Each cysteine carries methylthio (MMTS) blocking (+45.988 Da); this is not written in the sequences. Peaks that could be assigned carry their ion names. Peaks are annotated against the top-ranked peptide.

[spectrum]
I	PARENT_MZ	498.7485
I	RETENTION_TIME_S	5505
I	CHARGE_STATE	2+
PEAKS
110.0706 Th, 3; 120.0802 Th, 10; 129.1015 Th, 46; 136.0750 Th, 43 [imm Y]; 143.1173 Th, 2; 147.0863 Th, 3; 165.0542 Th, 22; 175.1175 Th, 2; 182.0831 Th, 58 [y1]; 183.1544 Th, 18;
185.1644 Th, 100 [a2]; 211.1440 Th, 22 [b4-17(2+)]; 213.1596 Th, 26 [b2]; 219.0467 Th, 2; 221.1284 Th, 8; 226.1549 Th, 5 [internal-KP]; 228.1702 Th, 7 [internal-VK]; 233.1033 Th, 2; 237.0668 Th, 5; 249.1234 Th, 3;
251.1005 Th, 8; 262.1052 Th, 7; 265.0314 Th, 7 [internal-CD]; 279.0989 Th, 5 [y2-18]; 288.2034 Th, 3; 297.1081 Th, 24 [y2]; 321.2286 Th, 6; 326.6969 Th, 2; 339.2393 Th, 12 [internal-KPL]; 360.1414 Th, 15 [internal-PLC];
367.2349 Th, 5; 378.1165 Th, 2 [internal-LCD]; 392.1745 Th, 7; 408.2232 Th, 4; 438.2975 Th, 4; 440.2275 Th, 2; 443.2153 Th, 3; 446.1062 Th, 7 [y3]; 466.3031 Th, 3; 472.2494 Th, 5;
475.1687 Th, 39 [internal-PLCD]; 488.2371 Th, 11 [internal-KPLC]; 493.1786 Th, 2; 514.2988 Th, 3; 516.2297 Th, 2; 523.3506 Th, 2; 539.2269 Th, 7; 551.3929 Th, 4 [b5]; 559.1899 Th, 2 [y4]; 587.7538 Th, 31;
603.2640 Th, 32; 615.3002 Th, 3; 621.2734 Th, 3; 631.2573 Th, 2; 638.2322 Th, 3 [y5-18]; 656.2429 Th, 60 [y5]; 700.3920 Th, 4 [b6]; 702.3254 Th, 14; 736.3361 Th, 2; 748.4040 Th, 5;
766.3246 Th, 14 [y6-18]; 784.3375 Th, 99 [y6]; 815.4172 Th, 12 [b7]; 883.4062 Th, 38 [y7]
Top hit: IVKPLCDY (prob. 0.99)
Molecular formula: C45H73N9O12S2
Calculated mass: 995.4820 Da
Precursor error: +0.4 ppm
Explained intensity: 68%
Backbone bonds with an ion: 7 of 7
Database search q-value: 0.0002
Protein: Uncharacterized protein (HPBE_LOCUS13054, A0A3P8AD34)
Position in protein: 170-177
Protein's organism: Heligmosomoides polygyrus
Precursor neutral mass: 995.482 Da

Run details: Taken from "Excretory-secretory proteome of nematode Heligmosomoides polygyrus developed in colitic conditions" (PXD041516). This one is from Heligmosomoides polygyrus bakeri. Conditions of this sample: material: excretory-secretory products; time: L4 stage (6 days post infection). The protease here was trypsin. MS used: LTQ Orbitrap Elite.